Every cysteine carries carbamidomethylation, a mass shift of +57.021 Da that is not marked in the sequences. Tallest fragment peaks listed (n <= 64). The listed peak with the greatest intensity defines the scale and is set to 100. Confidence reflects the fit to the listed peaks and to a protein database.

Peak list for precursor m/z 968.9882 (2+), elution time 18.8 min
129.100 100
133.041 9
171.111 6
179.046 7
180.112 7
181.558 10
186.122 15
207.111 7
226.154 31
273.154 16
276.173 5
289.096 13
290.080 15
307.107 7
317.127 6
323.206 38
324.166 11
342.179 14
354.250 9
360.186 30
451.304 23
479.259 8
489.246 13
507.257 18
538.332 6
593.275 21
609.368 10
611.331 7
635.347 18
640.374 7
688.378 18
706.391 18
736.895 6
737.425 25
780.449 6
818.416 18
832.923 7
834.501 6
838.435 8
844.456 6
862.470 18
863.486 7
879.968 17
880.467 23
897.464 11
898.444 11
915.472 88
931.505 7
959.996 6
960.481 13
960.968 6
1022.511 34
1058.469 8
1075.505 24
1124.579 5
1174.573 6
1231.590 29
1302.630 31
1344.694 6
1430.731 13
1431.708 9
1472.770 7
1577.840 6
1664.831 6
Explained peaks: y_1 (179.05), y_2 (307.11), y_5 (593.28), y_7 (818.42), y_8 (915.47), y_9 (1075.51), y_10 (1174.57), y_11 (1231.59), y_12 (1302.63), y_13 (1430.73), y_15 (1664.83), y_15^2+ (832.92), b_3 (273.15), b_4 (360.19), b_5 (507.26), b_6 (635.35), b_7 (706.39), b_9 (862.47), b_10 (1022.51), b_13 (1344.69), b_14^2+ (736.90), b_17^2+ (879.97), y_2-18 (289.10), y_2-17 (290.08), y_8-18 (897.46), y_8-17 (898.44), y_9-17 (1058.47), b_4-18 (342.18), b_5-18 (489.25), b_7-18 (688.38), b_9-18 (844.46), a_5 (479.26), precursor-18^2+ (960.00), precursor-17^2+ (960.48), internal GK (186.12), internal PK (226.15), internal FK (276.17), internal GVC (317.13), internal PPK (323.21), internal PKK (354.25), internal PPKK (451.30), internal PPKKS (538.33), internal PPKKSA (609.37), internal PKKSAQ (640.37), immonium C(cam) (133.04), b_17^2+ isotope (880.47)
Likeliest peptide: SGKSFKAGVCPPKKSAQC (confidence 0.99)
Error: -2.1 ppm
Cleavages seen: 13 of 17
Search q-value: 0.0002
Protein: Antileukoproteinase (SLPI, P03973)

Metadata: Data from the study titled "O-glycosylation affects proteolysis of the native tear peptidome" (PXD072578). This sample is of Homo sapiens origin. Experimental condition: material: tear fluid; extract: endogenous peptides (10 kDa filtrate). Enzyme: none (no digestion step). MS/MS on Orbitrap Eclipse, fragmentation by HCD.